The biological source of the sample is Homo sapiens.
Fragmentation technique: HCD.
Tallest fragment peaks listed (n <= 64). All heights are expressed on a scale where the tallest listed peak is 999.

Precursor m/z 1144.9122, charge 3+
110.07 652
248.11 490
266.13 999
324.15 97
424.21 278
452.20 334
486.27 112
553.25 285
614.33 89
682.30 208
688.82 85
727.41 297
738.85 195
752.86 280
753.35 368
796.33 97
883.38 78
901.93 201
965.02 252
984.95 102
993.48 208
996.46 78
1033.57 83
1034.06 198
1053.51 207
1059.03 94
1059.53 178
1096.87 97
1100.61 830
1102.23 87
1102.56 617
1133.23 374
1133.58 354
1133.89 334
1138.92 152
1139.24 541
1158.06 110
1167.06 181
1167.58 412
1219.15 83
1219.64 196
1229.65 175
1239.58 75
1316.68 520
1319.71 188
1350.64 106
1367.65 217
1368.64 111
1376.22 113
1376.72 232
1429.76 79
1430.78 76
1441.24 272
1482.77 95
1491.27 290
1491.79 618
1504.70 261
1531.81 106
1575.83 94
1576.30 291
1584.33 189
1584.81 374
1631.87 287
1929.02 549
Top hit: GAHWTENSLGNSLHPTVTTISEPYIIQTHTK, probability 99%
Mods: none | Chemical formula: C152H234N42O49 | Theoretical neutral mass: 3431.7110 Da | Mass error: +1.1 ppm | Intensity explained: 70% | Source protein: Leucine-rich repeat-containing protein 4 (LRRC4, Q9HBW1) | Position in protein: 615-645 | Precursor neutral mass: 3431.715 Da
Fragment matches: y4 (486.27), y5 (614.33), y6 (727.41), y9 (1100.61), y10 (1229.65), y11 (1316.68), y12 (1429.76), y14 (1631.87), y17 (1929.02), y17^2+ (965.02), y18^2+ (1033.57), y22^2+ (1219.15), y25^2+ (1376.22), y27^2+ (1491.27), y28^2+ (1584.33), y29^3+ (1102.23), b3 (266.13), b4 (452.20), b5 (553.25), b6 (682.30), b7 (796.33), b8 (883.38), b9 (996.46), b13 (1367.65), b14 (1504.70), b14^2+ (752.86), b20^2+ (1059.03), b21^2+ (1102.56), b22^2+ (1167.06), y27-17^2+ (1482.77), b3-18 (248.11), b19-18^2+ (993.48), b22-18^2+ (1158.06), a4 (424.21), precursor-18^3+ (1138.92), precursor-17^3+ (1139.24), int. HW (324.15), imm(H) (110.07), b14^2+ M+1 (753.35), b20^2+ M+1 (1059.53), y22^2+ M+1 (1219.64), y25^2+ M+1 (1376.72)